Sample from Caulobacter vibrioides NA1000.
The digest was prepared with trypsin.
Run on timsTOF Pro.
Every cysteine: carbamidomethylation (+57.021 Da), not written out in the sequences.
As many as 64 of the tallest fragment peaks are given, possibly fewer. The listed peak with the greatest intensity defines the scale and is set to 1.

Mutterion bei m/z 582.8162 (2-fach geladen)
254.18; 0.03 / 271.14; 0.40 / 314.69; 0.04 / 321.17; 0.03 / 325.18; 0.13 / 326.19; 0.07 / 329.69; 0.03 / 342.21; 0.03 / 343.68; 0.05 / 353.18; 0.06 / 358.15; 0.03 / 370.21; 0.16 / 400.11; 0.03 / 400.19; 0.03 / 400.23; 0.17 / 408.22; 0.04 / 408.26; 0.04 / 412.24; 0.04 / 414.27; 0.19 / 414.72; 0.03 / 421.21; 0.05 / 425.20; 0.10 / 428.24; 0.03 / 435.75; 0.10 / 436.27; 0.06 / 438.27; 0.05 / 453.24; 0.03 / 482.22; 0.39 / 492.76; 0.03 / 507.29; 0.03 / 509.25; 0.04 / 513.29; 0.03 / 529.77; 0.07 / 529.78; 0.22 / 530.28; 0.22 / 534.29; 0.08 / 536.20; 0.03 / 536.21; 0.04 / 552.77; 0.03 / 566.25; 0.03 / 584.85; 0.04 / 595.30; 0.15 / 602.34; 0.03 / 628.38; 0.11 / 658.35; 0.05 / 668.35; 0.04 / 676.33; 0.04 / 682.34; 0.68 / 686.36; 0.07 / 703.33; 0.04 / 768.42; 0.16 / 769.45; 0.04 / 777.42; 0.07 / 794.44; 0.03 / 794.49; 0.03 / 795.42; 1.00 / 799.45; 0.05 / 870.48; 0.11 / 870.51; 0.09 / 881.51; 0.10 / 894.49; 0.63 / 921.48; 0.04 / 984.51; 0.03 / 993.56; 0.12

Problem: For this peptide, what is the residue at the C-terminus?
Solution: Lysine (K).

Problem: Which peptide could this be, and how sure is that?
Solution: GNVVLSLGYN[Deamidated]K, 95%

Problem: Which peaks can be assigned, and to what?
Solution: 271.14 [b3], 353.18 [b4-NH3], 370.21 [b4], 425.20 [y3], 482.22 [y4], 595.30 [y5], 682.34 [y6], 777.42 [y7-H2O], 795.42 [y7], 894.49 [y8], 993.56 [y9]

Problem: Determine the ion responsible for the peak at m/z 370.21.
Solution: Peak at m/z 370.21, assigned b4: the first 4 residues (GNVV), charge 1+.

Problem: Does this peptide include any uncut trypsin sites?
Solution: None present.

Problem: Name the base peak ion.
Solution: m/z 795.42 = y7; the last 7 residues (LSLGYNK), charge 1+.